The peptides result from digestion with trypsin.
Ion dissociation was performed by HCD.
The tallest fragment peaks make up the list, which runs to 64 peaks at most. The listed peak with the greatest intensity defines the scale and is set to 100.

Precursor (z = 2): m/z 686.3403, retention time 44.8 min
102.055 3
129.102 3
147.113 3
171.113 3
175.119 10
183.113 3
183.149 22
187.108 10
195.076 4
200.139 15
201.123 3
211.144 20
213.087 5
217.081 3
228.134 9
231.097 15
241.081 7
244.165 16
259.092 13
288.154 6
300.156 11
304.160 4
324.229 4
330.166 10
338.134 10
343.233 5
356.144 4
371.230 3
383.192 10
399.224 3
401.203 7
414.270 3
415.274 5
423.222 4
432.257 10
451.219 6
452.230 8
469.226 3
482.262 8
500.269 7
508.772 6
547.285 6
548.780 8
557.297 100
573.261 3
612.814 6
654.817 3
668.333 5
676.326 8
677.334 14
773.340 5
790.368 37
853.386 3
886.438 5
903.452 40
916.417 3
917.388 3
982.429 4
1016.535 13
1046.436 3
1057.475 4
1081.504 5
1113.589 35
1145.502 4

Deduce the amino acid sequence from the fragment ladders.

For the precursor at m/z 686.3403 in charge state 2+, the neutral mass is 1370.666 Da.

y-ion ladder, read starting at the C-terminus, from H2O plus a proton (19.018):
y1 175.119: +156.101 = R
y2 304.160: +129.041 = E
y3 432.257: +128.097 = K
y4 547.285: +115.028 = D
y5 676.326: +129.041 = E
y6 790.368: +114.042 = N
y7 903.452: +113.084 = L/I
y8 1016.535: +113.083 = L/I
y9 1113.589: +97.054 = P
Last y -> MH+ (whole peptide): 258.08 = maybe E + E

The b ions, taken from the N-terminus, build up from a proton (1.007):
b2 259.092: +258.085 = maybe E + E
b3 356.144: +97.052 = P
b4 469.226: +113.082 = L/I

These singly charged ions give only part of the sequence: {258.085}PLLNEDKER. L is written for L/I.

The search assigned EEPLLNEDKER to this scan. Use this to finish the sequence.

EE accounts for the 258.085 gap (calc. 258.085).
The peptide's calculated mass is 1370.668 Da.

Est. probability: 0.99
Explained peaks: a1 (102.055); y1 (175.119); int PL-CO (183.149); int LN-CO (200.139); int PL (211.144); int LN (228.134); a2 (231.097); b2-H2O (241.081); b2 (259.092); y2 (304.160); int PLL (324.229); b3-H2O (338.134); b3 (356.144); y3 (432.257); b4-H2O (451.219); y7²⁺ (452.230); b4 (469.226); y8²⁺ (508.772); y4 (547.285); y9-NH3²⁺ (548.780); y9²⁺ (557.297); y10-H2O²⁺ (612.814); y5 (676.326); parent-H2O²⁺ (677.334); y6-NH3 (773.340); y6 (790.368); y7 (903.452); y8 (1016.535); y9 (1113.589)